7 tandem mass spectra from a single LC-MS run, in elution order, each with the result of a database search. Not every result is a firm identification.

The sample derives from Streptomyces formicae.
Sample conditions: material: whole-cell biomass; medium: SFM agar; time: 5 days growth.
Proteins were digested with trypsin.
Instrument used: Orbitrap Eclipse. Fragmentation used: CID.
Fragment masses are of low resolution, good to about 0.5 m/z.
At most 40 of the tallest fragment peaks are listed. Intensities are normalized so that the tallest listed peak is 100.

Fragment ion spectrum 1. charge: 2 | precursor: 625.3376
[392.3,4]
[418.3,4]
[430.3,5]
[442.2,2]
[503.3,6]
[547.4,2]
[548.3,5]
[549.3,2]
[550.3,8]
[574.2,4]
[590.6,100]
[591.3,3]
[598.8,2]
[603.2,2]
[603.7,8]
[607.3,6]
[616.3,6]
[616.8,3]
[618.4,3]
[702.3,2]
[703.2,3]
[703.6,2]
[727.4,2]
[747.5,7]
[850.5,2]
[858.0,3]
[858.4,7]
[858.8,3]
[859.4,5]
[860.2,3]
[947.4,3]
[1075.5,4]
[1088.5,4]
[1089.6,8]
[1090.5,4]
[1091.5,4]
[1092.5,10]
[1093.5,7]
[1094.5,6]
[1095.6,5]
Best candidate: not identified

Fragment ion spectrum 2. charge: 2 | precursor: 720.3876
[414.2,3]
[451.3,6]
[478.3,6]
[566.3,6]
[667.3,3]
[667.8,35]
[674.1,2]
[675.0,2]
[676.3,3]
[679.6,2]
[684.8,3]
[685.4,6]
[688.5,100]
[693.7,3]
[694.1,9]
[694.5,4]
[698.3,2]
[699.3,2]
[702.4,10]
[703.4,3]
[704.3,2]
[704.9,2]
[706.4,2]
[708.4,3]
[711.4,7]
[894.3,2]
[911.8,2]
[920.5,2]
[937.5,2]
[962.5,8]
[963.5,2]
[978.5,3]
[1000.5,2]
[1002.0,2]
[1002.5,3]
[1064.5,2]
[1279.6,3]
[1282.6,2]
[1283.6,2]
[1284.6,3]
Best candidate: (+304.21)-AGLGMLDGM(+15.99)VR, speculative
Identified fragments: 478.3 (y4), 711.4 (parent-H2O^2), 894.3 (y8), 962.5 (b7), 963.5 (b7+i), 1064.5 (y10)

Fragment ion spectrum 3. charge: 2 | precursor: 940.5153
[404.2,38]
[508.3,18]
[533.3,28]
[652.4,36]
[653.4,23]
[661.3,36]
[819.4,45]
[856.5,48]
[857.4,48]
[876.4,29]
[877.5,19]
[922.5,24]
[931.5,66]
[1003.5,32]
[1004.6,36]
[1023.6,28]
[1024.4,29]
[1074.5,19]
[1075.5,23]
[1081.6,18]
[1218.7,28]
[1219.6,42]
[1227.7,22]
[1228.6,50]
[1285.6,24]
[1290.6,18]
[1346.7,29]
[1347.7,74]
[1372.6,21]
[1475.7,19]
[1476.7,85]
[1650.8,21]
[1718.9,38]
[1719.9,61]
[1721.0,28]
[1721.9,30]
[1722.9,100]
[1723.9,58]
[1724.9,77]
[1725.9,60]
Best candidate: no confident match

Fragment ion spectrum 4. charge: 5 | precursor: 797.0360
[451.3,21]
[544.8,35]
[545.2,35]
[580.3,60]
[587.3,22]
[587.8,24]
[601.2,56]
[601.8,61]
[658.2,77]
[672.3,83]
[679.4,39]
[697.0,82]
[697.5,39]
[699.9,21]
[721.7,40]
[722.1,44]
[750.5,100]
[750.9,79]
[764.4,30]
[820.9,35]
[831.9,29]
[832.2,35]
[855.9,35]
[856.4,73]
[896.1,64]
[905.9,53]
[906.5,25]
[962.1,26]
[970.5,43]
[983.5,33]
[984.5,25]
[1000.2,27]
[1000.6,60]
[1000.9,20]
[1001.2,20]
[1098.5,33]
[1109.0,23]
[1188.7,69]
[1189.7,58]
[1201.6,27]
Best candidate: unassigned

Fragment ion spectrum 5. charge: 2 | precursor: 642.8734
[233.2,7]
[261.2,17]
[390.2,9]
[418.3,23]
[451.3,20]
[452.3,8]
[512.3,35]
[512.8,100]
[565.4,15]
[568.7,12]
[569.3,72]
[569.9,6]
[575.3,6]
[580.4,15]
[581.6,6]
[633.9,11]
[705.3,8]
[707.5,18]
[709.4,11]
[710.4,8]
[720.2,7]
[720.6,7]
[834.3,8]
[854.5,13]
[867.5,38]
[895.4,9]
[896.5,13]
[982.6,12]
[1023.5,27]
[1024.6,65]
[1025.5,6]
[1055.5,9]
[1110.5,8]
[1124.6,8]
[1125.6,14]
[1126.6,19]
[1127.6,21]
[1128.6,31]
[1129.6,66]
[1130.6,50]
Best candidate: (+304.21)-LFAAFQQR, good
Calculated monoisotopic mass: 1283.7311 Da
Mass error: +0.9 ppm
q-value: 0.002
From protein: 3-oxoacyl-[acyl-carrier protein] reductase (KY5_7981c, A0A291QMR7)
Protein positions: 202-209
Residues the ladder does not order: none
Identified fragments: 390.2 (a1), 418.3 (b1), 565.4 (b2), 633.9 (parent-H2O^2), 707.5 (b4), 720.6 (y6), 854.5 (b5), 867.5 (y7), 982.6 (b6), 1110.5 (b7)

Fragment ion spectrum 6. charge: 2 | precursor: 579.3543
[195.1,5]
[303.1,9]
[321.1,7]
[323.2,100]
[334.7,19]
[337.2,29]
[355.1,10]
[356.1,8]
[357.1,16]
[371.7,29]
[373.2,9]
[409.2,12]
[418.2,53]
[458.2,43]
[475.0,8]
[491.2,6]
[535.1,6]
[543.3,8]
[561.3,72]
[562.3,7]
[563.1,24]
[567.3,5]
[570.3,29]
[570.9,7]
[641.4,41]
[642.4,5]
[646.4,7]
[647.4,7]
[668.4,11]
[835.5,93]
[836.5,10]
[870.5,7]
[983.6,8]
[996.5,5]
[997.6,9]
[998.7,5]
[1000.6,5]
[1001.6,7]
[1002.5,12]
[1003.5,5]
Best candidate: not identified

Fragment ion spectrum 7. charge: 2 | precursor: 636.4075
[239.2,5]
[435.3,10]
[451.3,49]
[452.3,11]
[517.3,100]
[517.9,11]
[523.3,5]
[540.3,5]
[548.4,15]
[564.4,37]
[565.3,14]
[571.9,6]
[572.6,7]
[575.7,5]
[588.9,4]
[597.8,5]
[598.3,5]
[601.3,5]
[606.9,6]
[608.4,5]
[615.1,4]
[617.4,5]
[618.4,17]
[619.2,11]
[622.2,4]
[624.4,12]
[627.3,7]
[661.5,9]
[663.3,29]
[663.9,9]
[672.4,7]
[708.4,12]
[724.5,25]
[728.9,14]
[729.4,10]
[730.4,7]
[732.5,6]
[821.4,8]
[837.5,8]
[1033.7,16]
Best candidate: no confident match